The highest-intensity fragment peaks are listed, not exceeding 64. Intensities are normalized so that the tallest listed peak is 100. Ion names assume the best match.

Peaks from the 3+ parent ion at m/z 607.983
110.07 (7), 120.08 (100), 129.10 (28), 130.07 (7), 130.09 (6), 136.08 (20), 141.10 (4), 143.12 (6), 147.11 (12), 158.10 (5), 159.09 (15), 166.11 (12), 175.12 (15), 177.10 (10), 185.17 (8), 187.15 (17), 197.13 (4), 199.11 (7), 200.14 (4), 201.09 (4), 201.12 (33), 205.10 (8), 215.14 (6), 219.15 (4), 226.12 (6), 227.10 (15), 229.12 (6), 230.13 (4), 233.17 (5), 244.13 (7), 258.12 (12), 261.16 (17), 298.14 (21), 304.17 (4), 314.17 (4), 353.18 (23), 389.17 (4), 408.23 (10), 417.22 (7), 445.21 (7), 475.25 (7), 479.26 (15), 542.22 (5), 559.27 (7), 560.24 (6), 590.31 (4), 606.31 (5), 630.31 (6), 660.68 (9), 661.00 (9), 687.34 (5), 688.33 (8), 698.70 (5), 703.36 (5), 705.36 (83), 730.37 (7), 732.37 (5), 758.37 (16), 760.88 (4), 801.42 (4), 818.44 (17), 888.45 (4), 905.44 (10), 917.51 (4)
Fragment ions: 120.08 = imm(F), 129.10 = y1-H2O, 130.09 = y1-NH3, 147.11 = y1, 159.09 = imm(W), 177.10 = internal GF-CO, 199.11 = internal PE-CO, 201.09 = internal EA, 205.10 = internal GF, 227.10 = internal PE, 230.13 = a2, 244.13 = y2-NH3, 258.12 = b2, 261.16 = y2, 298.14 = internal PEA, 304.17 = internal GFV, 353.18 = y6++, 389.17 = b3, 408.23 = y3, 445.21 = internal PEAF, 479.26 = y4, 630.31 = b6, 688.33 = y6-NH3, 705.36 = y6, 730.37 = a8, 758.37 = b8, 801.42 = y7-NH3, 818.44 = y7, 905.44 = b9, 917.51 = y8
Ranking:
1. WAMLGAAGFVIPEAFNK (0.99)
PTMs: none; Bond coverage: 11 of 16; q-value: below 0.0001; Order taken from the database: W1-A2, L4-A6, A7-G8, P12-E13

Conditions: Proteolysis was carried out with trypsin. Fragmentation type: HCD.